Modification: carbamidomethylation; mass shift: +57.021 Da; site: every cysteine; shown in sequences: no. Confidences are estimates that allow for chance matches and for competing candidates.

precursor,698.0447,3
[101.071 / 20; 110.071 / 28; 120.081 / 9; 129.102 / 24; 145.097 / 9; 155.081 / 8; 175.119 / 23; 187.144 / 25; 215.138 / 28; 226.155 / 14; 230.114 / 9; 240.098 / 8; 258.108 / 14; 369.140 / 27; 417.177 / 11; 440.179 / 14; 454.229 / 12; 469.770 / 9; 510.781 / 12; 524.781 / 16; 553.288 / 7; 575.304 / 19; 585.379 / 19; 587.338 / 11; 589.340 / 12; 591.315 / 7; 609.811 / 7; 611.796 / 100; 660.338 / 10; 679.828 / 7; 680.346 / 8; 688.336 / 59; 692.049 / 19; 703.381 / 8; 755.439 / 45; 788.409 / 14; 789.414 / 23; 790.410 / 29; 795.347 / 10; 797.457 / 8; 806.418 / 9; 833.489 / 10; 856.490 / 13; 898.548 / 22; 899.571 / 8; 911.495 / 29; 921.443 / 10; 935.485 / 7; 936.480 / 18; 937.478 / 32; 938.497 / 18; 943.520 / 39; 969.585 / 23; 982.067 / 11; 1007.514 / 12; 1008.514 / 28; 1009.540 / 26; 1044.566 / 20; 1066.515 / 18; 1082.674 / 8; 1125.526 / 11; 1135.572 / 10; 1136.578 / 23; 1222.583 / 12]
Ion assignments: immonium H (110.071), y1 (175.119), b9^2+ (524.781), b10^2+ (575.304), y11^2+ (591.315), b11-H2O^2+ (609.811), b12-H2O^2+ (660.338), y7 (755.439), b7 (797.457), y8 (856.490), b8 (911.495), y9 (943.520), y10 (1044.566)
Candidates, best first:
1) EALRDIVNHTSTPIALGER - 90%
Modified residues: none
Elemental formula: C89H150N28O30
Monoisotopic mass: 2091.1073 Da
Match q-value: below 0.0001
Residues the ladder does not order: E1-V7, P13-E18

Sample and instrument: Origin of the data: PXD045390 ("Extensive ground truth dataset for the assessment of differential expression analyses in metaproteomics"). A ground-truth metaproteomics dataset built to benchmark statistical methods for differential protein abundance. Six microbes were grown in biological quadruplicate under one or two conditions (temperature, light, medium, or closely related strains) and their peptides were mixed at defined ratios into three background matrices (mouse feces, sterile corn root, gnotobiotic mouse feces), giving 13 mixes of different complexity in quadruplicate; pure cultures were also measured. For digestion, trypsin was used. Note that the data were acquired on Orbitrap Exploris 480 with HCD fragmentation.